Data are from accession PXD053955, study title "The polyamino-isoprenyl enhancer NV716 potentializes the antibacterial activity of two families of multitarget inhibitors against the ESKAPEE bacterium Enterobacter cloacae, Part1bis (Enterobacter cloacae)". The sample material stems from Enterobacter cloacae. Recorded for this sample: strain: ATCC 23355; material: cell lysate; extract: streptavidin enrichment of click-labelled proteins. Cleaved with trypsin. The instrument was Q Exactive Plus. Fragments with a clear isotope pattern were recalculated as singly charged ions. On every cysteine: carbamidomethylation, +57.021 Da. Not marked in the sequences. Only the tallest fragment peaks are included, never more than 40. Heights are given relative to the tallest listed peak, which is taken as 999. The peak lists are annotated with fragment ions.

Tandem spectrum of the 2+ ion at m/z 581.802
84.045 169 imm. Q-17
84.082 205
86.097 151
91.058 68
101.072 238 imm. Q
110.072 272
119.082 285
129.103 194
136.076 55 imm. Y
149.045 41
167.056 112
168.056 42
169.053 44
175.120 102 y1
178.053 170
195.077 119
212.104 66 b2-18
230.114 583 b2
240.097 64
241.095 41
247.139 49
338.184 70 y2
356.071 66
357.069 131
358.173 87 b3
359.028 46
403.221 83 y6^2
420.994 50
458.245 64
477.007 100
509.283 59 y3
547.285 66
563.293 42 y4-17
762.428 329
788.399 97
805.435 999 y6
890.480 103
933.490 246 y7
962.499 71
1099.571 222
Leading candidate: TQQPQAK(carb)YR, probability 0.90
Monoisotopic mass: 1161.5891 Da
Bond coverage: 5 of 8
Order not shown by the fragments: T1-Q2, P4-A6